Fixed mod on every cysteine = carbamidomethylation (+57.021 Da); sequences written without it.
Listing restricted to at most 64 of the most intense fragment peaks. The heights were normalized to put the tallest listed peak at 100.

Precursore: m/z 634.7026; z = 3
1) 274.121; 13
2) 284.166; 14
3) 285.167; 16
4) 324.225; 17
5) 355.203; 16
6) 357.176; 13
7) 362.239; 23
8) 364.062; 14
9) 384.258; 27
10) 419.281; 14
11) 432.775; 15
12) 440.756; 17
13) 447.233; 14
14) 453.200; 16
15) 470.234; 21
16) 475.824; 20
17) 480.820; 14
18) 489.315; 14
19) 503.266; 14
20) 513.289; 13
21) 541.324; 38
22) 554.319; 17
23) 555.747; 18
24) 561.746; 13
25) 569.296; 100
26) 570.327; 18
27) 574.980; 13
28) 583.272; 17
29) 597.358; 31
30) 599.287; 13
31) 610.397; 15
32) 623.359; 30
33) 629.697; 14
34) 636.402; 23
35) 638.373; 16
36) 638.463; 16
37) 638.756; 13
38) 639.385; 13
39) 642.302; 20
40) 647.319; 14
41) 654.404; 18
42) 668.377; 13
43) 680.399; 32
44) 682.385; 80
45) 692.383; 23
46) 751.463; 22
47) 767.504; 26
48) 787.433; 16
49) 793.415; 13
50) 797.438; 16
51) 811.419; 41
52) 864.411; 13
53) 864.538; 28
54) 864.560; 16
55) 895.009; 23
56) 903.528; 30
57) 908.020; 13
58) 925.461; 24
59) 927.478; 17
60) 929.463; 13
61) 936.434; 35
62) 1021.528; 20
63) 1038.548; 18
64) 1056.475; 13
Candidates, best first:
- PTTLKPIILNEIVDAHK: 0.75
- PTTLKPIILNEIIDGHK: 0.25
The evidence is split between these peptides.
Measured neutral mass: 1901.086 Da
What each peak is (first sequence):
1) 274.121; 13 "?"
2) 284.166; 14 "y2"
3) 285.167; 16 "?"
4) 324.225; 17 "int(PII)"
5) 355.203; 16 "y3"
6) 357.176; 13 "?"
7) 362.239; 23 "?"
8) 364.062; 14 "?"
9) 384.258; 27 "?"
10) 419.281; 14 "?"
11) 432.775; 15 "b8^2"
12) 440.756; 17 "?"
13) 447.233; 14 "?"
14) 453.200; 16 "y4-NH3"
15) 470.234; 21 "y4"
16) 475.824; 20 "?"
17) 480.820; 14 "?"
18) 489.315; 14 "b9^2"
19) 503.266; 14 "?"
20) 513.289; 13 "?"
21) 541.324; 38 "b5"
22) 554.319; 17 "?"
23) 555.747; 18 "?"
24) 561.746; 13 "?"
25) 569.296; 100 "y5"
26) 570.327; 18 "?"
27) 574.980; 13 "?"
28) 583.272; 17 "?"
29) 597.358; 31 "?"
30) 599.287; 13 "?"
31) 610.397; 15 "?"
32) 623.359; 30 "?"
33) 629.697; 14 "?"
34) 636.402; 23 "?"
35) 638.373; 16 "b6"
36) 638.463; 16 "?"
37) 638.756; 13 "?"
38) 639.385; 13 "?"
39) 642.302; 20 "?"
40) 647.319; 14 "?"
41) 654.404; 18 "?"
42) 668.377; 13 "?"
43) 680.399; 32 "?"
44) 682.385; 80 "y6"
45) 692.383; 23 "?"
46) 751.463; 22 "b7"
47) 767.504; 26 "?"
48) 787.433; 16 "?"
49) 793.415; 13 "y7-H2O"
50) 797.438; 16 "?"
51) 811.419; 41 "y7"
52) 864.411; 13 "?"
53) 864.538; 28 "?"
54) 864.560; 16 "b8"
55) 895.009; 23 "?"
56) 903.528; 30 "?"
57) 908.020; 13 "?"
58) 925.461; 24 "y8"
59) 927.478; 17 "?"
60) 929.463; 13 "?"
61) 936.434; 35 "?"
62) 1021.528; 20 "y9-NH3"
63) 1038.548; 18 "y9"
64) 1056.475; 13 "?"

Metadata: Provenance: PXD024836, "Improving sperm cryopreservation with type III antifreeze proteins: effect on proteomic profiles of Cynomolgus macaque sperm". Conditions of this sample: organism: Macaca fascicularis; material: sperm. Proteolysis was carried out with trypsin. What were the spectra measured on? timsTOF Pro.